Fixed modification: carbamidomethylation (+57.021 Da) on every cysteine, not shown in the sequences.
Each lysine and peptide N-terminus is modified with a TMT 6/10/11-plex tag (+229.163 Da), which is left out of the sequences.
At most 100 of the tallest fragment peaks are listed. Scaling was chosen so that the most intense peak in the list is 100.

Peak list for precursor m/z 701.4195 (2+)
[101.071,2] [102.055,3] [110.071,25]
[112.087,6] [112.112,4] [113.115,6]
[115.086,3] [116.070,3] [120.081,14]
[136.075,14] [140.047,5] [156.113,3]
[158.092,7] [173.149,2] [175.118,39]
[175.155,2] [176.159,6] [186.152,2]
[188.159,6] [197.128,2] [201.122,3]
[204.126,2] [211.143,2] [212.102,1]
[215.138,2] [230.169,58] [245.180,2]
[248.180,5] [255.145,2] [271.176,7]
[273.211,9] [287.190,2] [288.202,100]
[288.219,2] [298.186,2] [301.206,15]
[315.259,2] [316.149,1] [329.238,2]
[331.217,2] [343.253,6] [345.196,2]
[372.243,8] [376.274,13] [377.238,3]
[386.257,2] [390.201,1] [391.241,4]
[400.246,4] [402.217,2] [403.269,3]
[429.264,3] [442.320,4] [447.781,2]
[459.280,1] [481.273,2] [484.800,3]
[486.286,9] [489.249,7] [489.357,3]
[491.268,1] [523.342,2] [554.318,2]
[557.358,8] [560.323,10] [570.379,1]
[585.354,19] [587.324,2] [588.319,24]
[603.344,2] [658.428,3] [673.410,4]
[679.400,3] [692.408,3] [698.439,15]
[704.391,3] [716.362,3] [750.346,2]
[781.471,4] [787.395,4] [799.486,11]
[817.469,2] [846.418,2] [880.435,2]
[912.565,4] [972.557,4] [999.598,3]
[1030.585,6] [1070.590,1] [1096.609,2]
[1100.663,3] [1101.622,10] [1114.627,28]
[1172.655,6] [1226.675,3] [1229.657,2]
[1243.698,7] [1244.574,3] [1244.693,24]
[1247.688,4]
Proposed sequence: AAGGVLTLSDLR - high
Modifications: only the fixed ones; Chemical formula: C58[13C]4H109N16[15N]O19; Theoretical neutral mass: 1400.8190 Da; Precursor mass error: +3.9 ppm; Matched intensity: 56%; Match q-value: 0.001; From protein: Gamma-glutamyltransferase (NEMVEDRAFT_v1g163167, A7RVG5); Location: 222-233; Taxon: Nematostella vectensis; Precursor neutral mass: 1400.824 Da
Peak labels: y1 175.118, y2 288.202, y5 603.344, y6 704.391, y7 817.469, y10 1030.585, y11 1101.622, b1 301.206, b2 372.243, b3 429.264, b4 486.286, b5 585.354, b6 698.439, b7 799.486, b8 912.565, b9 999.598, b10 1114.627, y1-17 158.092, y2-17 271.176, b7-18 781.471, b10-18 1096.609, a1 273.211, a5 557.358, precursor-18(2+) 692.408, internal-LT-18 197.128, internal-LS 201.122, internal-LT 215.138, internal-LSD 316.149, Imm-R-17 112.087, tag ion 230.169

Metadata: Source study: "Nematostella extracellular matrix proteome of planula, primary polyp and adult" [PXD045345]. Source species: Nematostella vectensis. Recorded for this sample: material: decellularized mesoglea (extracellular matrix). Cleavage enzyme: trypsin. The instrument was Q Exactive.